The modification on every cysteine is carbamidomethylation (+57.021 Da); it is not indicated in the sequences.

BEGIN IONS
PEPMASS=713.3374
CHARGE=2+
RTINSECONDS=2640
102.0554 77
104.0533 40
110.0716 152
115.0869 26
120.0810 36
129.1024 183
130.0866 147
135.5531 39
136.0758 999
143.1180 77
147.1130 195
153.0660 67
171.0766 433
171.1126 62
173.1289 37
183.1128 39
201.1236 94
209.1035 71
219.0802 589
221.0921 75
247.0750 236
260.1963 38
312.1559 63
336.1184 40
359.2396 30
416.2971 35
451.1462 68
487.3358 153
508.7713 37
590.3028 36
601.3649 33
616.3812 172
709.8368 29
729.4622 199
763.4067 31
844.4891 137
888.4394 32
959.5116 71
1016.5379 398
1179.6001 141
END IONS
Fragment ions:
147.1130: y1
260.1963: y2
416.2971: y3
487.3358: y4
616.3812: y5
729.4622: y6
844.4891: y7
959.5116: y8
1016.5379: y9
508.7713: y9(2+)
1179.6001: y10
590.3028: y10(2+)
247.0750: b2
129.1024: y1-H2O
130.0866: y1-NH3
219.0802: a2
221.0921: YG internal
336.1184: YGD internal
451.1462: YGDD internal
102.0554: imm E
104.0533: imm M
136.0758: imm Y
Top candidate: DMYGDDLEARIK
Confidence: 99%
Precursor error: -0.2 ppm
Matched intensity: 75%
Protein: SNW domain-containing protein 1 (Snw1, Q9CSN1)
Precursor neutral mass: 1424.660 Da
Residues whose order the peaks leave open: D1-M2

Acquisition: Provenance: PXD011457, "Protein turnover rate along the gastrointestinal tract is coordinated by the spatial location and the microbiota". Sample: Mus musculus. Experimental condition: fraction: SAX fraction pH 3. Peptides were produced with trypsin as the protease. Fragmentation used: HCD.